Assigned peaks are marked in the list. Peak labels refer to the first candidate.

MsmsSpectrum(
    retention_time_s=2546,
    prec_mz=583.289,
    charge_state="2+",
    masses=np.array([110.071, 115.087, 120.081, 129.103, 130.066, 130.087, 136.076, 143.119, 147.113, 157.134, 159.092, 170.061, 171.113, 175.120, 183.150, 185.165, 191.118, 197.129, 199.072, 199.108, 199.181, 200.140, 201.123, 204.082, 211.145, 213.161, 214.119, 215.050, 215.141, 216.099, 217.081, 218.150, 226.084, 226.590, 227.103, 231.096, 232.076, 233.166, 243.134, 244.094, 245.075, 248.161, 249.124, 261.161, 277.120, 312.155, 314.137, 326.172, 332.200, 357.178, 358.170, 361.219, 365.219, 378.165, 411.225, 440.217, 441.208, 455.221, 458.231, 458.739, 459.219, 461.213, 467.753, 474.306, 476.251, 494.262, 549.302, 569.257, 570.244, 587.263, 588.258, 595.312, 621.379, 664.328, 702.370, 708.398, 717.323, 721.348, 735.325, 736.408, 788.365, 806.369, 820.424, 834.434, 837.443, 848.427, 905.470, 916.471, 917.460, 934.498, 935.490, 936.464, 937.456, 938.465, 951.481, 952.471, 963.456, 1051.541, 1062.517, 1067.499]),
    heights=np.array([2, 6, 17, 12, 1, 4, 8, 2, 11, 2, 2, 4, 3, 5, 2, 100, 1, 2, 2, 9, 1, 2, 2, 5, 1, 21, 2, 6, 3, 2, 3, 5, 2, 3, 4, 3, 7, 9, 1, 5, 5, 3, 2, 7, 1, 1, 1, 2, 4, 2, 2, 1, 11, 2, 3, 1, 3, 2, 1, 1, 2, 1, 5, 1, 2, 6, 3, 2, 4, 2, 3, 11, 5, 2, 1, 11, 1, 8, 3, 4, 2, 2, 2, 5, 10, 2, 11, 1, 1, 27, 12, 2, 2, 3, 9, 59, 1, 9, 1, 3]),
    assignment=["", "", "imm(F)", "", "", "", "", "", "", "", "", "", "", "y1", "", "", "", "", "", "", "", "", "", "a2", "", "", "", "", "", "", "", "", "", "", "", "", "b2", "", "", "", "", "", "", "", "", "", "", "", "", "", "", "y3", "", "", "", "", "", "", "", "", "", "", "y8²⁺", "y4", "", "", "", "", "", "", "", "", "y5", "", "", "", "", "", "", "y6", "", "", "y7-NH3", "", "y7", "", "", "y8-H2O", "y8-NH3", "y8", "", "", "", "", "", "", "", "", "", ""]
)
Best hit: AC[Carbamidomethyl]PTDFLSVR, 0.95
Mods: carbamidomethylation on C2
Chemical formula: C50H80N14O16S
Calculated monoisotopic mass: 1164.5597 Da
Explained intensity: 16%
Bond coverage: 7 of 9
Protein match: Photosystem I iron-sulfur center (psaC, P62090)
Species: Arabidopsis thaliana
Observed mass: 1164.563 Da
Order not fixed by the main ion series: A1-C2, S8-V9

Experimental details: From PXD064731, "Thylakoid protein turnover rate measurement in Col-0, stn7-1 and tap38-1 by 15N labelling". The sample comes from Arabidopsis thaliana. Experimental condition: strain: Col-0; genotype: wild type; treatment: 15N metabolic labelling. The proteins underwent trypsin digestion. For these measurements the instrument was Orbitrap Exploris 240 and fragmentation was done by HCD.